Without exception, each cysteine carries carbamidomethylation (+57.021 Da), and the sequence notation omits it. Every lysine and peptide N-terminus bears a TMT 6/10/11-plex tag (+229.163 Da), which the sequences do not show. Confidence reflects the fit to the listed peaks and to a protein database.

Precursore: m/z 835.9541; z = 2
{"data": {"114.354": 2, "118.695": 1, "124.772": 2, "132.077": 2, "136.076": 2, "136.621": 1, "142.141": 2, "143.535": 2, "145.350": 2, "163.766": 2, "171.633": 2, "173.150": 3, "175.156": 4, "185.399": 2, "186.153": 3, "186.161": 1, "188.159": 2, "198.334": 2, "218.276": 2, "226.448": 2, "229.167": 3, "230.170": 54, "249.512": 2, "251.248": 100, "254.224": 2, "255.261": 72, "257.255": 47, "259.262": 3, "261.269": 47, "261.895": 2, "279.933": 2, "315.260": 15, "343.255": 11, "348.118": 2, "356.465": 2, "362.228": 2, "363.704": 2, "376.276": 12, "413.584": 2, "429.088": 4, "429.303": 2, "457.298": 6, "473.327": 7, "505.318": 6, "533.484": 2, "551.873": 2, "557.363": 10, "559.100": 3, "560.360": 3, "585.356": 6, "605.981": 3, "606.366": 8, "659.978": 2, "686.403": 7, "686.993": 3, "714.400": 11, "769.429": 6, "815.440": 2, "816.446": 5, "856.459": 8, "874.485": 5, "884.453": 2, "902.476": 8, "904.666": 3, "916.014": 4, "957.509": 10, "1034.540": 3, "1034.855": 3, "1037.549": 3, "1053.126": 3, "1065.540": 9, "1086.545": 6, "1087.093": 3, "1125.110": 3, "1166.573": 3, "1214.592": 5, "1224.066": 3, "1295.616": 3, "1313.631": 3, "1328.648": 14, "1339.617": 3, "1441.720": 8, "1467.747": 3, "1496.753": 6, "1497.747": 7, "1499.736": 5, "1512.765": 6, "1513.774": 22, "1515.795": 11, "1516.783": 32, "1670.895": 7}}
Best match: INQQ[+0.9840]TSYTEK, probability 99%
Modifications: deamidation on Q4 | Formula: C67[13C]8H121N15[15N]2O25 | Calculated monoisotopic mass: 1669.8929 Da | Precursor error: +0.5 ppm | Intensity explained: 33% | Cleavages seen: 9 of 9 | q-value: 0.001 | Organism: Mytilus galloprovincialis | Measured neutral mass: 1669.894 Da | Order not fixed by the main ion series: none
Fragment ions: 376.28 y1 | 505.32 y2 | 606.37 y3 | 769.43 y4 | 856.46 y5 | 957.51 y6 | 1086.55 y7 | 1214.59 y8 | 1328.65 y9 | 343.26 b1 | 457.30 b2 | 585.36 b3 | 714.40 b4 | 815.44 b5 | 902.48 b6 | 1065.54 b7 | 1166.57 b8 | 1295.62 b9 | 315.26 a1 | 429.30 a2 | 557.36 a3 | 686.40 a4 | 874.49 a6 | 1037.55 a7 | 1670.90 precursor | 136.08 immonium Y | 230.17 cleaved tag

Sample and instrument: Taxonomy: Mytilus galloprovincialis. enzyme=trypsin. Instrument used: LTQ Orbitrap Elite.